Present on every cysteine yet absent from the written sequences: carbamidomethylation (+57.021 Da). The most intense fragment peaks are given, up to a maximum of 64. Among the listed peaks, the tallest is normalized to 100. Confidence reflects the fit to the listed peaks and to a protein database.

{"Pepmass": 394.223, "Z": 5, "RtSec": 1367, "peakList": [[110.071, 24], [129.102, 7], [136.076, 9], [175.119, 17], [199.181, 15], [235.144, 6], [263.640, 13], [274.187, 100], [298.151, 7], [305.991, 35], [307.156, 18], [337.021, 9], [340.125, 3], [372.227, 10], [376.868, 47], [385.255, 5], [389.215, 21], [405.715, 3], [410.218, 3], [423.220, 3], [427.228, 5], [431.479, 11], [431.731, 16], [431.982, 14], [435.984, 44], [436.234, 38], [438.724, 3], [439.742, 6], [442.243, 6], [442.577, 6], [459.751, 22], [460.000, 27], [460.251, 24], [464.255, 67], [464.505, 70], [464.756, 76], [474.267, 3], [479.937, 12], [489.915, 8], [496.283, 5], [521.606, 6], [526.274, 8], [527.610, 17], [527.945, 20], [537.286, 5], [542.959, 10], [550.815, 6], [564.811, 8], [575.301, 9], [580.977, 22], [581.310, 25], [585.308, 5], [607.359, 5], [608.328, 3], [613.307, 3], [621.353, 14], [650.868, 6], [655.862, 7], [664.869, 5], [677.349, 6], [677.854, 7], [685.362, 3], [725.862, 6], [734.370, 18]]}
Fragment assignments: 175.119 -> y1 +R, 274.187 -> y2 +V, 389.215 -> y3 +D, 526.274 -> y4 +H, 263.640 -> y4²⁺, 613.307 -> y5 +S, 307.156 -> y5²⁺, 685.362 -> y11²⁺, 542.959 -> y13³⁺ +TR, 580.977 -> y14³⁺ +N, 298.151 -> y5-H2O²⁺, 423.220 -> y7-H2O²⁺, 199.181 -> a2, 340.125 -> internal SHD, 110.071 -> H immonium, 581.310 -> y14³⁺ M+1
Assignment: LLNTRHNVRLHSHDVR (0.99)
Modifications: none
Formula: C83H139N33O23
Matched intensity: 28%
Bonds covered: 8 of 15
Source protein: Stromal cell-derived factor 2 (SDF2, Q99470)
Taxon: Homo sapiens
Neutral mass: 1966.079 Da
Residues the ladder does not order: T4-R5, H6-H11

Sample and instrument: Sample origin: Homo sapiens. Digested with trypsin. Method used for fragmentation: HCD.